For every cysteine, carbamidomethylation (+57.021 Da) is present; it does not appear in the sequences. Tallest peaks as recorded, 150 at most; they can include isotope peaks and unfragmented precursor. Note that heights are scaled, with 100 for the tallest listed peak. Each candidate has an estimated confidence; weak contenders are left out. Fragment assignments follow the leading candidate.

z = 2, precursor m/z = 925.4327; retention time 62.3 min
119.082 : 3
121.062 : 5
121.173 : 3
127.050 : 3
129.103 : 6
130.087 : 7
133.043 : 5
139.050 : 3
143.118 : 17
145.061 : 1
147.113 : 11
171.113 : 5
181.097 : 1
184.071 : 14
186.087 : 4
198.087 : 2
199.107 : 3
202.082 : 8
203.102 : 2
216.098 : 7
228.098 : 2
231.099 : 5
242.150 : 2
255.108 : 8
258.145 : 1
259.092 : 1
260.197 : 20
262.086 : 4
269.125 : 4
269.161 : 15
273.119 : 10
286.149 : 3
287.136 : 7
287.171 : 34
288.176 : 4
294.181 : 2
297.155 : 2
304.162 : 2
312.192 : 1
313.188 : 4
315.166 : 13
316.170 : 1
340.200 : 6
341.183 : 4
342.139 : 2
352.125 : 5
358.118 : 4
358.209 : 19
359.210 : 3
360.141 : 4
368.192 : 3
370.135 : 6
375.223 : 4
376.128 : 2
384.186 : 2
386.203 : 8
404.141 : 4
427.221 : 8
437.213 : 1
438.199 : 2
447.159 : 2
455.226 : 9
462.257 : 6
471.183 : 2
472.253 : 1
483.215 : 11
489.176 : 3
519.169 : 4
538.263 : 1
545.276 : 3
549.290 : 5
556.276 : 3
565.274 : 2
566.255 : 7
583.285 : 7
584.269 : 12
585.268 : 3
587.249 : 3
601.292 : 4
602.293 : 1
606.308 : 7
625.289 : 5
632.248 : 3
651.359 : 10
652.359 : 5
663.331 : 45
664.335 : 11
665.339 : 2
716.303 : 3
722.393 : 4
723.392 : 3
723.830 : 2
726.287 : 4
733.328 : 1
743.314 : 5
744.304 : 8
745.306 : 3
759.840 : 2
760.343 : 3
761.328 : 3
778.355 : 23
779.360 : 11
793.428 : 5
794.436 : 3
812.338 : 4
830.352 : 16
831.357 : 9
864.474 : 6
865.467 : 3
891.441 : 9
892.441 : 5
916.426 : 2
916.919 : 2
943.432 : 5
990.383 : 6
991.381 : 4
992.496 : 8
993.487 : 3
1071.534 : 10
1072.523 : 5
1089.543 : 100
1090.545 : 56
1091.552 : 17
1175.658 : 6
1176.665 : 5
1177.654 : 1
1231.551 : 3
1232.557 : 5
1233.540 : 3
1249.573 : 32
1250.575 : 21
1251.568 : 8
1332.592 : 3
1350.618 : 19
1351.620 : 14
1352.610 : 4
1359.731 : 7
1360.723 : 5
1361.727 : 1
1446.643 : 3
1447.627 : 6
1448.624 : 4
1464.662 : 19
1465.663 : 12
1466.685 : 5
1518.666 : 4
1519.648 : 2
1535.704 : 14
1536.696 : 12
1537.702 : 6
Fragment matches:
| m/z | ion |
|---|---|
| 147.11 | y_1 +K |
| 260.20 | y_2 +I |
| 375.22 | y_3 +D |
| 462.26 | y_4 +S |
| 549.29 | y_5 +S |
| 606.31 | y_6 +G |
| 663.33 | y_7 +G |
| 778.36 | y_8 +D |
| 891.44 | y_9 +L |
| 992.50 | y_10 +T |
| 1089.54 | y_11 +P |
| 545.28 | y_11^2+ |
| 1249.57 | y_12 +C |
| 625.29 | y_12^2+ |
| 1350.62 | y_13 +T |
| 1464.66 | y_14 +N |
| 1535.70 | y_15 +A |
| 145.06 | b_2 +GS |
| 202.08 | b_3 +G |
| 315.17 | b_4 +I |
| 386.20 | b_5 +A |
| 601.29 | b_7 +NT |
| 761.33 | b_8 +C |
| 1072.52 | b_11 +PTL |
| 129.10 | y_1-H2O |
| 130.09 | y_1-NH3 |
| 760.34 | y_8-H2O |
| 437.21 | y_9-H2O^2+ |
| 1071.53 | y_11-H2O |
| 1231.55 | y_12-H2O |
| 1232.56 | y_12-NH3 |
| 1332.59 | y_13-H2O |
| 1446.64 | y_14-H2O |
| 1447.63 | y_14-NH3 |
| 723.83 | y_14-H2O^2+ |
| 1518.67 | y_15-NH3 |
| 759.84 | y_15-NH3^2+ |
| 127.05 | b_2-H2O |
| 184.07 | b_3-H2O |
| 297.16 | b_4-H2O |
| 368.19 | b_5-H2O |
| 483.22 | b_6-NH3 |
| 583.29 | b_7-H2O |
| 584.27 | b_7-NH3 |
| 743.31 | b_8-H2O |
| 744.30 | b_8-NH3 |
| 287.17 | a_4 |
| 358.21 | a_5 |
| 733.33 | a_8 |
| 916.43 | parent-H2O^2+ |
| 143.12 | GI-CO internal |
| 171.11 | GI internal |
| 181.10 | PT-H2O internal |
| 186.09 | AN internal |
| 198.09 | NT-H2O internal |
| 199.11 | PT internal |
| 216.10 | NT internal |
| 242.15 | GIA internal |
| 258.15 | SGI internal |
| 262.09 | TC internal |
| 269.13 | ANT-H2O internal |
| 287.14 | ANT internal |
| 294.18 | PTL-H2O internal |
| 312.19 | PTL internal |
| 358.12 | NTC-H2O internal |
| 376.13 | NTC internal |
| 427.22 | PTLD internal |
| 133.04 | Imm-C(cam) |
| 288.18 | a_4 isotope |
| 316.17 | b_4 isotope |
| 359.21 | a_5 isotope |
| 585.27 | b_7-NH3 isotope |
| 602.29 | b_7 isotope |
| 664.34 | y_7 isotope |
| 665.34 | y_7 2nd isotope |
| 745.31 | b_8-NH3 isotope |
| 779.36 | y_8 isotope |
| 892.44 | y_9 isotope |
| 1090.55 | y_11 isotope |
| 1091.55 | y_11 2nd isotope |
| 1250.58 | y_12 isotope |
| 1251.57 | y_12 2nd isotope |
| 1351.62 | y_13 isotope |
| 1448.62 | y_14-NH3 isotope |
| 1465.66 | y_14 isotope |
| 1536.70 | y_15 isotope |
| 1537.70 | y_15 2nd isotope |
Top candidate: GSGIANTCPTLDGGSSDIK - secure
Precursor error: -0.8 ppm | Bonds covered: 17 of 18 | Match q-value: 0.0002 | From protein: 33kDa oxygen evolving protein of photosystem II (D9Q98_002581, A0A9D4TTL9) | Residues: 73-91 | Taxon: Chlorella vulgaris | Neutral mass: 1848.851 Da | Residues the ladder does not order: G1-S2

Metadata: The analysed material came from Chlorella vulgaris. The study compares protein extraction from the green alga Chlorella vulgaris by classical microwave treatment and by a self-developed spark discharge (plasma), and looks at protein modifications to judge which method is gentler. Proteins were recovered from the supernatant and the pellet, processed either directly after treatment or after 2 h incubation on ice. Sample details: material: whole cells; treatment: spark discharge; extract: pellet; time: directly processed. Enzyme used for proteolysis: trypsin. Mass spectrometer: Q Exactive. Fragmentation method: HCD.